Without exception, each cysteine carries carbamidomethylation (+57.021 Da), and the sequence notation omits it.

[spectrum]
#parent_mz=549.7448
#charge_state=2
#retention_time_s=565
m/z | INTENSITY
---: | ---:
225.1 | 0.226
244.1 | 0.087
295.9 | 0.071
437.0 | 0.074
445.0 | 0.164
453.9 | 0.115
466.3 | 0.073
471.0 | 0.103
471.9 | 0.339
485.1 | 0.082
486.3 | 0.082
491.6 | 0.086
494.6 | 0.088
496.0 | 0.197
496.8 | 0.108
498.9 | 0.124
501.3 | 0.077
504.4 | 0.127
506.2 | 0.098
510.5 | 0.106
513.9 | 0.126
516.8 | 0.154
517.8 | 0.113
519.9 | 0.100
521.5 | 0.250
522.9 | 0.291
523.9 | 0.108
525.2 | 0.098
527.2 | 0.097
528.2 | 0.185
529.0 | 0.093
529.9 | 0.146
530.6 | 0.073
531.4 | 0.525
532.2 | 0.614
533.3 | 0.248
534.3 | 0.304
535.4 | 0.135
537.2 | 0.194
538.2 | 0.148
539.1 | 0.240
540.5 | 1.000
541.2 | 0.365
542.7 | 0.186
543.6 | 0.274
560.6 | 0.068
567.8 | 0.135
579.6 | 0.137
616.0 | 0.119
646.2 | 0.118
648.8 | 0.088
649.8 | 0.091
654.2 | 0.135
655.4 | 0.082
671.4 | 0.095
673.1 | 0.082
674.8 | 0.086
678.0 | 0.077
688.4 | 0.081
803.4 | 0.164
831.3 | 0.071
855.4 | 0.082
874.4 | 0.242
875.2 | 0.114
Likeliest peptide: SHADQDSNPK, probability 99%
PTMs: none
Formula: C43H67N15O19
Calculated monoisotopic mass: 1097.4738 Da
Mass error: +1.2 ppm
Intensity explained: 20%
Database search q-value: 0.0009
Observed mass: 1097.475 Da
Identified fragments: p-H2O(2+) at 540.5 | y8 at 874.4 | b2 at 225.1 | y7 at 803.4 | b6 at 654.2 | y8 M+1 at 875.2 | y9(2+) at 506.2 | y2 at 244.1 | y6 at 688.4

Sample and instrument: The measurements used Orbitrap Fusion ETD as the mass spectrometer and CID for fragmentation. Low-resolution MS/MS; allow 0.5 m/z on fragment masses. These are synthetic peptides, not a digest.